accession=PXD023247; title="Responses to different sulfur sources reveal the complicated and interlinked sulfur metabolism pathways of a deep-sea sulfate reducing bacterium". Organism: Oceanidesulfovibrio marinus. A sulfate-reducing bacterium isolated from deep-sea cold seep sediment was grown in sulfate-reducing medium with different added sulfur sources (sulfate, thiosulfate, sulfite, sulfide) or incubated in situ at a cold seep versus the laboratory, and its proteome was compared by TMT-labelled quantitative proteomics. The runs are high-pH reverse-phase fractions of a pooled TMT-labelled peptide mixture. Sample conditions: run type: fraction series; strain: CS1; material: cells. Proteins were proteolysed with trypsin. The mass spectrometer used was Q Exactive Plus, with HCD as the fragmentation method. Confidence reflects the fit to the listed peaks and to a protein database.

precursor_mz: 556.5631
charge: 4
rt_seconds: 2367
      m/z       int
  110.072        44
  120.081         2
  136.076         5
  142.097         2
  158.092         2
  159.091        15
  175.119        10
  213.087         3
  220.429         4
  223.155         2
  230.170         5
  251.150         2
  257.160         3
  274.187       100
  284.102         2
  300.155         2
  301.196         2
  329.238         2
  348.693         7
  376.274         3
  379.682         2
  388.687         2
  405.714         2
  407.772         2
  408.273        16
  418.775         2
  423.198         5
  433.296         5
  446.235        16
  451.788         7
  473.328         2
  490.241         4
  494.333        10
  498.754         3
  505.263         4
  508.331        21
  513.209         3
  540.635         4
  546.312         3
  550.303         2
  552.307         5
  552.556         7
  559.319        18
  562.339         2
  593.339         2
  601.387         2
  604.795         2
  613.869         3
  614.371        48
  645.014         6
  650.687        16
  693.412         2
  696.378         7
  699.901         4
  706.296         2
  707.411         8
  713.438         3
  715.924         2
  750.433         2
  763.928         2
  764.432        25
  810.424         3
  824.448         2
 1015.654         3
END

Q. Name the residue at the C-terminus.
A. Arginine (R)

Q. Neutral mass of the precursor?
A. Result 2222.223 Da; calc: (m/z − 1.00728) × 4.

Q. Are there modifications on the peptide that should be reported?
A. Yes. Modification(s): a TMT 6/10/11-plex tag on the N-terminus and a TMT 6/10/11-plex tag on K2.

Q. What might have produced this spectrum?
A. [+229.1629]-LK[+229.1629]DSIPDWNHLGDVR
Certainty: confident

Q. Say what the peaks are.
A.
175.119,y1
274.187,y2
446.235,y4
559.319,y5
696.378,y6
348.693,y6++
810.424,y7
405.714,y7++
498.754,y8++
604.795,y10++
408.273,b3++
451.788,b4++
1015.654,b5
508.331,b5++
614.371,b7++
707.411,b8++
764.432,b9++
593.339,b11+++
650.687,b13+++
158.092,y1-NH3
257.160,y2-NH3
490.241,y8-NH3++
824.448,b10-NH3++
552.307,parent-NH3++++
213.087,int(PD)
223.155,int(HL-CO)
251.150,int(HL)
423.198,int(HLGD)
513.209,int(PDWN)
110.072,immonium H
159.091,immonium W
230.170,tag ion
552.556,parent-NH3++++ iso1